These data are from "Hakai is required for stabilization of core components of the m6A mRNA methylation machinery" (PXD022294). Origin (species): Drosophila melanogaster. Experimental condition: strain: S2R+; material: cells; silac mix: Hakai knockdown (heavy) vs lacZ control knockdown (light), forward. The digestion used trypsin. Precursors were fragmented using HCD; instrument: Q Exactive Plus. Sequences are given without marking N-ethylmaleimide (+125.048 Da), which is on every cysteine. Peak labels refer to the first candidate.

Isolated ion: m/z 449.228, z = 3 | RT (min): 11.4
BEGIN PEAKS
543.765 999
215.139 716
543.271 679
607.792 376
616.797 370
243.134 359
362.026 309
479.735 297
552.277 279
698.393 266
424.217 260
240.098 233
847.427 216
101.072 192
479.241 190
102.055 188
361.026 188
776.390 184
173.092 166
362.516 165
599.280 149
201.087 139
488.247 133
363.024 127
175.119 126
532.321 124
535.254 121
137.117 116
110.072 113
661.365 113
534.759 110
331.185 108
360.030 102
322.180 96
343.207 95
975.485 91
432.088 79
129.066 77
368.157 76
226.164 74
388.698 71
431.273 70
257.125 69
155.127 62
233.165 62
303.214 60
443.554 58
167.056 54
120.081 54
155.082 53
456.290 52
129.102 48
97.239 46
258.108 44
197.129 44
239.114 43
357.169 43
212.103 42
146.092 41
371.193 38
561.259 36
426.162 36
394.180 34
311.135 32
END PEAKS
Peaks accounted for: y1+ +R (175.12) | y2+ +K (303.21) | y3+ +Q (431.27) | y4+ +T (532.32) | y5+ +E (661.37) | y5++ (331.19) | y6+ +D (776.39) | y6++ (388.70) | y7+ +A (847.43) | y7++ (424.22) | y8+ +Q (975.49) | y8++ (488.25) | y9++ +Q (552.28) | y10++ +E (616.80) | b2+ +LE (243.13) | b3+ +Q (371.19) | y5-H2O++ (322.18) | y8-H2O++ (479.24) | y8-NH3++ (479.74) | y9-H2O++ (543.27) | y9-NH3++ (543.77) | y10-H2O++ (607.79) | a2+ (215.14) | p-NH3+++ (443.55) | internal-EQ-H2O (240.10) | internal-QQ (257.13) | internal-EQ (258.11) | immonium Q (101.07) | immonium E (102.06)
Sequence: LEQQADETQKR 0.99
Theoretical neutral mass: 1344.6634 Da
Matched intensity: 67%
Backbone bonds with an ion: 10 of 10
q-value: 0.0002
Source protein: CDK5RAP3 protein homolog (CG30291, Q95SK3)
Species: Drosophila melanogaster
Observed mass: 1344.662 Da
Order taken from the database: none